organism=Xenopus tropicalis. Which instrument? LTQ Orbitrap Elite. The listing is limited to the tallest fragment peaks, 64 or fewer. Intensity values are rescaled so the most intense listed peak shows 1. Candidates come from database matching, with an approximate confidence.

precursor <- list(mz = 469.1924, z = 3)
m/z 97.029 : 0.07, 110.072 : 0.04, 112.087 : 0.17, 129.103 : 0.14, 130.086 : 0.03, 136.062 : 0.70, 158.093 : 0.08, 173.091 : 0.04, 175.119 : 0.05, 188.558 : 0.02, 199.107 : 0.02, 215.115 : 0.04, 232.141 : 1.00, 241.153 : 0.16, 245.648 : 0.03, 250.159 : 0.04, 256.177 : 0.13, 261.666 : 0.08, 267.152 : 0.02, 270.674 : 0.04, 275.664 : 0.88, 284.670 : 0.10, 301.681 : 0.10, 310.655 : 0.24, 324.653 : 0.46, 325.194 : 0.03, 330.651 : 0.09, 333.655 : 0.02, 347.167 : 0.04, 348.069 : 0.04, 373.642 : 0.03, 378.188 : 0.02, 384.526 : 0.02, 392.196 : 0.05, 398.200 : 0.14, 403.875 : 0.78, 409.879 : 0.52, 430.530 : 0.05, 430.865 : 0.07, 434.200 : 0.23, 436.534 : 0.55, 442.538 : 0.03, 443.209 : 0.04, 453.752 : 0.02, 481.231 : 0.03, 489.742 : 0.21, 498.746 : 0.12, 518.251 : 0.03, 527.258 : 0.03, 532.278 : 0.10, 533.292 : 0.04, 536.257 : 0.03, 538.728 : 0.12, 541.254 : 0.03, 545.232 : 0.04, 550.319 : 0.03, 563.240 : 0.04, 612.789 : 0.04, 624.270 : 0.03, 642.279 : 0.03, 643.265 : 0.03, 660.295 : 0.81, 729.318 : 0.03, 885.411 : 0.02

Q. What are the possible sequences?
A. RVS(+79.97)RS(+79.97)PESDGR
Chance of being right: 0.99

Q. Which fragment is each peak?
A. 175.119 -> y1+ +R | 232.141 -> y2+ +G | 347.167 -> y3+ +D | 434.200 -> y4+ +S | 563.240 -> y5+ +E | 660.295 -> y6+ +P | 330.651 -> y6++ | 256.177 -> b2+ +RV | 373.642 -> b5++ +S(+79.97)RS(+79.97) | 158.093 -> y1-NH3+ | 215.115 -> y2-NH3+ | 545.232 -> y5-H2O+ | 642.279 -> y6-H2O+ | 643.265 -> y6-NH3+ | 729.318 -> y7-H3PO4+ | 885.411 -> y8-H3PO4+ | 443.209 -> y8-H3PO4++ | 241.153 -> b4-H3PO4++ | 324.653 -> b5-H3PO4++ | 538.728 -> b9-H3PO4++ | 436.534 -> precursor-H3PO4+++ | 112.087 -> imm R-NH3